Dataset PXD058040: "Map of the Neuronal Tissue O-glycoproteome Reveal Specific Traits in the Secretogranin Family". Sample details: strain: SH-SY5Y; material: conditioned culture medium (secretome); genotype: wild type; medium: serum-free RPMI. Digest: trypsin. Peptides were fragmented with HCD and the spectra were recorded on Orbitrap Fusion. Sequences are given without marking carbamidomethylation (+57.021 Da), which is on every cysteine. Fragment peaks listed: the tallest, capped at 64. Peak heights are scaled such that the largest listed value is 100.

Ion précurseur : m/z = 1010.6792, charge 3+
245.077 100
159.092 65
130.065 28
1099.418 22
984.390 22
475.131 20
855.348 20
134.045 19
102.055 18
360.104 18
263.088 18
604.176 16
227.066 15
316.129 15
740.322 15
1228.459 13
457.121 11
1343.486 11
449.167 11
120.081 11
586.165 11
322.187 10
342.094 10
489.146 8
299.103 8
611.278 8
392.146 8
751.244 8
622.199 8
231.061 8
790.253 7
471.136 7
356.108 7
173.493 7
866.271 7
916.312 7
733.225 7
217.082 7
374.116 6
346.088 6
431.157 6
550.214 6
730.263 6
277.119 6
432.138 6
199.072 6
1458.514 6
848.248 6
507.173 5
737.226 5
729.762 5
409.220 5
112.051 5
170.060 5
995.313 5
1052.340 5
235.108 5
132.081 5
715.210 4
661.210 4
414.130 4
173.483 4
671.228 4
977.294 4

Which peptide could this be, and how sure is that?
* AIHSSDEDEDEDDEEDFEDDDEWED: 0.99

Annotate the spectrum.
102.055  imm(E)
120.081  imm(F)
134.045  y(1)
159.092  imm(W)
231.061  internal DD
245.077  y(2)-H2O
263.088  y(2)
277.119  internal FE
316.129  internal EW
322.187  b(3)
342.094  internal DED-H2O
346.088  internal DDD
356.108  internal EDE-H2O
360.104  internal DED
374.116  internal EDE
392.146  internal EDF
409.220  b(4)
431.157  y(3)-H2O
449.167  y(3)
475.131  internal DEDD
489.146  internal DEDE
507.173  internal DFED
550.214  b(10)++
611.278  b(6)
729.762  b(13)++
730.263  b(13)++ isotope
740.322  b(7)
790.253  y(6)-H2O
855.348  b(8)
916.312  b(16)++
984.390  b(9)
1052.340  y(8)
1099.418  b(10)
1228.459  b(11)
1343.486  b(12)
1458.514  b(13)

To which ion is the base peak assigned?
At m/z 245.077 the ion is y(2)-H2O, which denotes the last 2 residues (ED), charge 1+ after loss of water.